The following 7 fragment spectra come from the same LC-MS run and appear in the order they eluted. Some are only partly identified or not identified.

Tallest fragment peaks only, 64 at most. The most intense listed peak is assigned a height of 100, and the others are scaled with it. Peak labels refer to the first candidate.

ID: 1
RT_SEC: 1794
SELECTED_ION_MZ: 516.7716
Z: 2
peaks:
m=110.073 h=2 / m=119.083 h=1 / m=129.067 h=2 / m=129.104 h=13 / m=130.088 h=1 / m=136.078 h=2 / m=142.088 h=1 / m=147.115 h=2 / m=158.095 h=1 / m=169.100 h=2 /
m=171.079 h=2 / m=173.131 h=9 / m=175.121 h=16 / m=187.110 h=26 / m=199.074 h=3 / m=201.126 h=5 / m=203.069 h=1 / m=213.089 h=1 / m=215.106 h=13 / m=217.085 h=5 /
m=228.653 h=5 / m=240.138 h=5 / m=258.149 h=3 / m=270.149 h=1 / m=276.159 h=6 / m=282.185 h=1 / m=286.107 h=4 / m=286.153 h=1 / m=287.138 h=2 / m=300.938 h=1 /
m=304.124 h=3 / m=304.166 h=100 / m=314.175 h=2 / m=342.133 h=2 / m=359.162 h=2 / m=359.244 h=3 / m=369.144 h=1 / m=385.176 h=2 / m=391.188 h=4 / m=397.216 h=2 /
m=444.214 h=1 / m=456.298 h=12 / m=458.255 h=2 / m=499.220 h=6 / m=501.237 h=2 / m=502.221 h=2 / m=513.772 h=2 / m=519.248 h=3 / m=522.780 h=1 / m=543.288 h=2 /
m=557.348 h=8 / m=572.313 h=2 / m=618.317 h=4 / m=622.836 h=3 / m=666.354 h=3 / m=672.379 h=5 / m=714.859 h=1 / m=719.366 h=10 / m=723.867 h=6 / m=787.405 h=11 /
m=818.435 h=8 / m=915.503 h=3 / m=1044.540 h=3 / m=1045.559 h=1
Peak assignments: 147.115 [y(1) +K], 276.159 [y(2) +E], 391.188 [y(3) +N[Deamidated]], 519.248 [y(4) +Q], 618.317 [y(5) +V], 719.366 [y(6) +T], 818.435 [y(7) +V], 215.106 [b(2) +DV], 314.175 [b(3) +V], 129.104 [y(1)-H2O], 130.088 [y(1)-NH3], 258.149 [y(2)-H2O], 501.237 [y(4)-H2O], 502.221 [y(4)-NH3], 397.216 [b(4)-H2O], 187.110 [a(2)], 444.214 [internal TVQN[Deamidated]]
Match: DVVTVQN[Deamidated]EK
How sure: firm

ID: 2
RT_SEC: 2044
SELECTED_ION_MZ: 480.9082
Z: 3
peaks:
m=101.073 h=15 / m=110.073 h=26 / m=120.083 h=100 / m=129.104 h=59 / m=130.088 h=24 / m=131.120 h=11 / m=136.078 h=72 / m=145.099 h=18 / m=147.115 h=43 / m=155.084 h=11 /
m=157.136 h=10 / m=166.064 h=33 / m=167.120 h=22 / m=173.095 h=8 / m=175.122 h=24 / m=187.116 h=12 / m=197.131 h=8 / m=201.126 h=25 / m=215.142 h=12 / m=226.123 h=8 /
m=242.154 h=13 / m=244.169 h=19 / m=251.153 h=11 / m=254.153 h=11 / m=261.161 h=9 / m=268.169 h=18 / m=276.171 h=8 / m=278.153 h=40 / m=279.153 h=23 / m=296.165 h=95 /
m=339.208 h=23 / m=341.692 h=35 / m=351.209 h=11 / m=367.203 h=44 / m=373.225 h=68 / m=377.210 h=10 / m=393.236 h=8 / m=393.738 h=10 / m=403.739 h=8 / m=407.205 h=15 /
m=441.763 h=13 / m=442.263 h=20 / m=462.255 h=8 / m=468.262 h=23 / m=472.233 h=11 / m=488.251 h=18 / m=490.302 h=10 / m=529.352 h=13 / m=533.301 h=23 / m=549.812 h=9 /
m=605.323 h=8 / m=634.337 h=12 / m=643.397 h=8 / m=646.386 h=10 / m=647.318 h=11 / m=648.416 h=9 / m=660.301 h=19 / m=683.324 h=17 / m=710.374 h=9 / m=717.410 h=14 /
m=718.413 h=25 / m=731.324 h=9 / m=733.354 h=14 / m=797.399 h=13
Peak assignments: 175.122 [y(1) +R], 276.171 [y(2) +T], 373.225 [y(3) +P], 187.116 [y(3)++], 488.251 [y(4) +D], 660.301 [y(6) +GD], 647.318 [y(12)++], 710.374 [b(6)], 242.154 [internal LAG], 634.337 [internal PH[Carbamidomethyl]TLAG], 110.073 [immonium H], 120.083 [immonium F]
Match: FGPH[Carbamidomethyl]TLAGDDPTR
How sure: tentative
Runners-up: [Carbamidomethyl]-FGPHTLAGDDPTR (speculative)

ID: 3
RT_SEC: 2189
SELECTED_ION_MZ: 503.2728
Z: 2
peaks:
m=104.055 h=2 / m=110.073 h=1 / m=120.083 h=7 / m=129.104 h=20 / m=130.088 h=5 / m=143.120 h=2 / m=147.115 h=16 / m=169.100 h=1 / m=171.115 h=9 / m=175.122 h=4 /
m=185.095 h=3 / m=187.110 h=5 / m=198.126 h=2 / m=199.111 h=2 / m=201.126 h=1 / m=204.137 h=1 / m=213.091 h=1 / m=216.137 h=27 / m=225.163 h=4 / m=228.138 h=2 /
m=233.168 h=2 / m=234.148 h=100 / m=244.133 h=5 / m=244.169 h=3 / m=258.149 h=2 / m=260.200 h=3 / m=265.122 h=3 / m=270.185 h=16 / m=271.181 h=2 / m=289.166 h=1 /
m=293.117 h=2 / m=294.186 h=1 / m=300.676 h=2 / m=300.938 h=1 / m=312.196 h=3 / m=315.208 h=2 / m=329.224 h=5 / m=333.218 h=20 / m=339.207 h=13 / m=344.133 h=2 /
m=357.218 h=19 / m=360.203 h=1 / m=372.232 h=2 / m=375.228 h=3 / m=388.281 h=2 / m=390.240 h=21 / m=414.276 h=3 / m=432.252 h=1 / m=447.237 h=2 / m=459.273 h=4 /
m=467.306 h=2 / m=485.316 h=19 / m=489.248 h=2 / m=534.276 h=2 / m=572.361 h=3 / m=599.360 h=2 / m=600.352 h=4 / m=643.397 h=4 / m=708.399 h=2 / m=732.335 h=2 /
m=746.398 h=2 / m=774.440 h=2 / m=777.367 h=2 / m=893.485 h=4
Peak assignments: 175.122 [y(1) +R], 360.203 [y(3) +NA], 459.273 [y(4) +V], 572.361 [y(5) +I], 643.397 [y(6) +A], 774.440 [y(7) +M], 213.091 [b(2)-H2O], 344.133 [b(3)-H2O], 104.055 [immonium M]
Match: ETMAIVNAR at M+1
How sure: good

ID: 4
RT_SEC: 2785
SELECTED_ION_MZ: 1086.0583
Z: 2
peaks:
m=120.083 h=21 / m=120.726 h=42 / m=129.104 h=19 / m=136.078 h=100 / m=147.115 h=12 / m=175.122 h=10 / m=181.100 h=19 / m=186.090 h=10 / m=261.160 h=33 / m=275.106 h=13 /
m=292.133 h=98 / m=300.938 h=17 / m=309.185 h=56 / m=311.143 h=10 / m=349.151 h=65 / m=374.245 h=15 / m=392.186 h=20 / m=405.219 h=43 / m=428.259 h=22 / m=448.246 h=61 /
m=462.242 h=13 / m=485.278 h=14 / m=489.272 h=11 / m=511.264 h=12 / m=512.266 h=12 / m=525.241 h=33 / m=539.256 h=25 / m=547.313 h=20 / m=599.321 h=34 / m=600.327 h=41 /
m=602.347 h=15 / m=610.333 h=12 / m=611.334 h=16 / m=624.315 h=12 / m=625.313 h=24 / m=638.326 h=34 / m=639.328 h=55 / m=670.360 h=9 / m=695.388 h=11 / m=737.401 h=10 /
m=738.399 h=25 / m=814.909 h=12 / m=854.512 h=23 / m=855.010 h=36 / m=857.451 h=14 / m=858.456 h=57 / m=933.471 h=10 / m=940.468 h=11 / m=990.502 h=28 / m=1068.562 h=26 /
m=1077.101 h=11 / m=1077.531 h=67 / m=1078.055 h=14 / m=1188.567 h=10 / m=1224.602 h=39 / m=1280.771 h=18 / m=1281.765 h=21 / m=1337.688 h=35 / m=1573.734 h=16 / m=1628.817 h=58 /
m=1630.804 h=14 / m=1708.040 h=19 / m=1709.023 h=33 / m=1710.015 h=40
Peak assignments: 147.115 [y(1) +K], 261.160 [y(2) +N], 374.245 [y(3) +I], 489.272 [y(4) +D], 602.347 [y(5) +L], 1188.567 [y(9)], 1573.734 [y(13)], 485.278 [b(5)], 129.104 [y(1)-H2O], 1077.531 [p-NH3++], 136.078 [immonium Y]
Match: VLNSAIANAEH[Carbamidomethyl]NYDLDINK
How sure: speculative
Runners-up: VLNSAIANAEHNYD[Carbamidomethyl]LDINK (speculative)

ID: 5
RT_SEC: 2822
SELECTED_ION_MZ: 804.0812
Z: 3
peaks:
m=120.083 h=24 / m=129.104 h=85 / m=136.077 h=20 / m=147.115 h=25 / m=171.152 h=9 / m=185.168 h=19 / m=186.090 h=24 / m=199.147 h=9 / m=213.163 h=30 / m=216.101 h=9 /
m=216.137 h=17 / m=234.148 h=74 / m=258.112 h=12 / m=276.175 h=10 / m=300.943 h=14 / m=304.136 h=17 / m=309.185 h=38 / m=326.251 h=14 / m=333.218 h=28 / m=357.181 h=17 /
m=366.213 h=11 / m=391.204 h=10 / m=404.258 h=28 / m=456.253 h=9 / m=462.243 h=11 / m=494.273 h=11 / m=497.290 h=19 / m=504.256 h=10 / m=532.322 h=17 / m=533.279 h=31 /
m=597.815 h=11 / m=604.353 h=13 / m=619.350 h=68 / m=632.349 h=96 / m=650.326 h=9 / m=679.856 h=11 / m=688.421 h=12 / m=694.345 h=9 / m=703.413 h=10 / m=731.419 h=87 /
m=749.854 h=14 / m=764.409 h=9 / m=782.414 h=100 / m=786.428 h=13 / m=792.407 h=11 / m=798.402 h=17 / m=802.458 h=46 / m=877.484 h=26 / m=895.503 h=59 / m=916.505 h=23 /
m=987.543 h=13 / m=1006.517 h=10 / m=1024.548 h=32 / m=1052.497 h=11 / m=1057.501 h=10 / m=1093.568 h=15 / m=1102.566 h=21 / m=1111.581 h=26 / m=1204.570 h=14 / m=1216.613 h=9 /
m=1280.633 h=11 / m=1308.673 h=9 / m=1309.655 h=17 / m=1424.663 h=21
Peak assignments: 147.115 [y(1) +K], 234.148 [y(2) +S], 333.218 [y(3) +V], 404.258 [y(4) +A], 532.322 [y(5) +Q], 619.350 [y(6) +S], 782.414 [y(7) +Y], 895.503 [y(8) +L], 1024.548 [y(9) +E], 1111.581 [y(10) +S], 597.815 [y(11)++ +T[Dehydrated]], 1308.673 [y(12) +N], 276.175 [b(2) +KF], 391.204 [b(3) +D], 462.243 [b(4) +A], 533.279 [b(5) +A], 632.349 [b(6) +V], 731.419 [b(7) +V], 366.213 [b(7)++], 802.458 [b(8) +A], 916.505 [b(9) +N], 987.543 [b(10) +A], 494.273 [b(10)++], 1102.566 [b(11) +D], 1216.613 [b(12) +N], 650.326 [b(13)++ +T[Dehydrated]], 129.104 [y(1)-H2O], 216.137 [y(2)-H2O], 764.409 [y(7)-H2O], 877.484 [y(8)-H2O], 1093.568 [y(10)-H2O], 749.854 [b(15)-NH3++], 604.353 [a(6)], 798.402 [p-NH3+++], 171.152 [internal VV-CO], 186.090 [internal AN], 199.147 [internal VV], 216.101 [internal SQ], 258.112 [internal DAA], 357.181 [internal DAAV], 120.083 [immonium F], 136.077 [immonium Y]
Match: KFDAAVVANADNT[Dehydrated]SELYSQAVSK
How sure: good

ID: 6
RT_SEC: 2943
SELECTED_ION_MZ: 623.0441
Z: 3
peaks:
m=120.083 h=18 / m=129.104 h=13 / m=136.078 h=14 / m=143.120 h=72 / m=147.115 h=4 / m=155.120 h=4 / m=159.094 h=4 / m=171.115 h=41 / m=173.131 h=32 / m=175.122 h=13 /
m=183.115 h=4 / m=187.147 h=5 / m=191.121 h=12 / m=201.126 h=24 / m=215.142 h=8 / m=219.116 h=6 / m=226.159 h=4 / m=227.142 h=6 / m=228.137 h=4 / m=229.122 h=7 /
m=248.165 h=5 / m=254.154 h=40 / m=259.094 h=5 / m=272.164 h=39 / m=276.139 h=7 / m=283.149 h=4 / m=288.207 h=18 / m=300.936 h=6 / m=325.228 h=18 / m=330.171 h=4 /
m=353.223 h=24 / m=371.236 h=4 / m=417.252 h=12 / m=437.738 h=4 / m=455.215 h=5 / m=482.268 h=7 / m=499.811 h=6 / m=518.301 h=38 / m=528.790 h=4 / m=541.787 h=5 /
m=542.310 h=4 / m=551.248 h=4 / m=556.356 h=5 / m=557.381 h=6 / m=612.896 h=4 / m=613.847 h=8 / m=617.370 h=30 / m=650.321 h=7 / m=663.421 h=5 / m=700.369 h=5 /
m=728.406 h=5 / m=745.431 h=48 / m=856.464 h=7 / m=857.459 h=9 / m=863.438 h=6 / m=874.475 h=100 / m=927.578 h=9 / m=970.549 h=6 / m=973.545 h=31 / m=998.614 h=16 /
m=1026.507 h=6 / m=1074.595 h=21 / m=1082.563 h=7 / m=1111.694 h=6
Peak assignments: 147.115 [y(1) +K], 248.165 [y(2) +T], 927.578 [y(8)], 998.614 [y(9) +A], 499.811 [y(9)++], 1111.694 [y(10) +I], 556.356 [y(10)++], 612.896 [y(11)++ +L], 663.421 [y(12)++ +T], 171.115 [b(2) +AV], 129.104 [y(1)-H2O], 745.431 [b(14)-NH3++], 143.120 [a(2)], 272.164 [a(3)], 617.370 [p-NH3+++]
Match: AVEELTLIAGQK[Carbamidomethyl]PVITK
How sure: fair

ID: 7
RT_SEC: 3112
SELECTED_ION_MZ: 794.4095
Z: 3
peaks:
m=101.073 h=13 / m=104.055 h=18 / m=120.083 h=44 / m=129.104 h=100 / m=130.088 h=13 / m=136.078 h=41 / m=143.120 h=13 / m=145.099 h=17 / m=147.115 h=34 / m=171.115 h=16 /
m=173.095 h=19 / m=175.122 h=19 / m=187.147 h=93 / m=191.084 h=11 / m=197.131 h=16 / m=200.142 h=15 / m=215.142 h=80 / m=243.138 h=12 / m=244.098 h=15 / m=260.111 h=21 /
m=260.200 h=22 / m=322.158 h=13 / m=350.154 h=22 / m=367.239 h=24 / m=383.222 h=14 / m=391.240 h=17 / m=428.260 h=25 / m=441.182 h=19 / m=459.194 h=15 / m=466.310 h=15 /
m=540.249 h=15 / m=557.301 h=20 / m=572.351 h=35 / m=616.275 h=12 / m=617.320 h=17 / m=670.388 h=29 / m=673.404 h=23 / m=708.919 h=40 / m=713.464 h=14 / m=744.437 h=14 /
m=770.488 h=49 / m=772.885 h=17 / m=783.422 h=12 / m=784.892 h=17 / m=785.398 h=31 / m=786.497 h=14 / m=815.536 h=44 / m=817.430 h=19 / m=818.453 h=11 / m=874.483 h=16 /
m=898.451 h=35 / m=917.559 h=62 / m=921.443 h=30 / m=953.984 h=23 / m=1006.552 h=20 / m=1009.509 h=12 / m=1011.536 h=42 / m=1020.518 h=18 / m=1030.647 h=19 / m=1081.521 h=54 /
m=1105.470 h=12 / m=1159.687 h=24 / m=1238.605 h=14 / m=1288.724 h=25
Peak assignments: 147.115 [y(1) +K], 260.200 [y(2) +L], 187.147 [y(3)++ +L], 1006.552 [y(9)], 817.430 [y(14)++], 953.984 [y(16)++ +C[Carbamidomethyl]L], 215.142 [b(2) +TL], 129.104 [y(1)-H2O], 130.088 [y(1)-NH3], 1009.509 [y(17)-NH3++], 197.131 [b(2)-H2O], 616.275 [b(5)-H2O], 101.073 [immonium Q], 104.055 [immonium M]
Match: TLMQC[Carbamidomethyl]LQEQEITSDKSDLLK at M+1
How sure: good

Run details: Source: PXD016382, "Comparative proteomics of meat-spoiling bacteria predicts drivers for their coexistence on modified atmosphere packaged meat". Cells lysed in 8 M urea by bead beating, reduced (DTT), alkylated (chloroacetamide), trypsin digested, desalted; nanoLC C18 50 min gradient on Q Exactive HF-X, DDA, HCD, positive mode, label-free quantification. Recorded for this sample: material: bacterial cells; medium: meat simulation medium; time: exponential growth phase. Peptides were produced with trypsin as the protease. The spectra come from Q Exactive HF-X, and fragmentation was by HCD.